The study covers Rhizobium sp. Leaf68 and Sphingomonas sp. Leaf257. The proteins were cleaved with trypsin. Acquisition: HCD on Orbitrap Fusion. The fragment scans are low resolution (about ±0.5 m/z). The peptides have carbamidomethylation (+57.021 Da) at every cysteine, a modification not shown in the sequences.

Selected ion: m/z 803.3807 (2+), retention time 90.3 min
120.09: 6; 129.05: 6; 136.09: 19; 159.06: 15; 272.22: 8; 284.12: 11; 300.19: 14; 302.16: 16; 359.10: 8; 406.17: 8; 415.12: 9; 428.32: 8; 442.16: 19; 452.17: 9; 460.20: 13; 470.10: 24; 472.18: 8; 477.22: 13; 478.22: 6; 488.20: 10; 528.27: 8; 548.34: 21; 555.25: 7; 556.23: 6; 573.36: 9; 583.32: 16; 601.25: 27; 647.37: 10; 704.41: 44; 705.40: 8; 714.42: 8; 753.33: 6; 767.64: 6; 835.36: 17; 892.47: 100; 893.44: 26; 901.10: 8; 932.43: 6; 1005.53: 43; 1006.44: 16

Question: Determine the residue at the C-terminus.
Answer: R = arginine.

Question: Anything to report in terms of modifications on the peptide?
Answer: The answer is no.

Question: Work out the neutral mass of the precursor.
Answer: Result 1604.747 Da; calc: (m/z − 1.00728) × 2.

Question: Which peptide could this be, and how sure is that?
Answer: EGDWLIGMGVAAACR, 99%

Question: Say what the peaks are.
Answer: 406.17 = y3 +ACR; 477.22 = y4 +A; 548.34 = y5 +A; 647.37 = y6 +V; 704.41 = y7 +G; 835.36 = y8 +M; 892.47 = y9 +G; 1005.53 = y10 +I; 302.16 = b3 +EGD; 488.20 = b4 +W; 601.25 = b5 +L; 714.42 = b6 +I; 284.12 = b3-H2O; 470.10 = b4-H2O; 583.32 = b5-H2O; 753.33 = b7-H2O; 573.36 = a5; 460.20 = a4 or y4-NH3; 705.40 = y7 M+1; 893.44 = y9 M+1; 1006.44 = y10 M+1

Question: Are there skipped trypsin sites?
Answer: None present.

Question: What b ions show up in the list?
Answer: b3, b4, b5 and b6.

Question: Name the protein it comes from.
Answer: Xanthine dehydrogenase family protein molybdopterin-binding subunit (N4G62_02770, A0ABU5LM02, Sphingomonas sanguinis), residues 441 to 455.

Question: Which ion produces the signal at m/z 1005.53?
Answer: At m/z 1005.53 the ion is y10, which denotes the last 10 residues (IGMGVAAACR), charge 1+.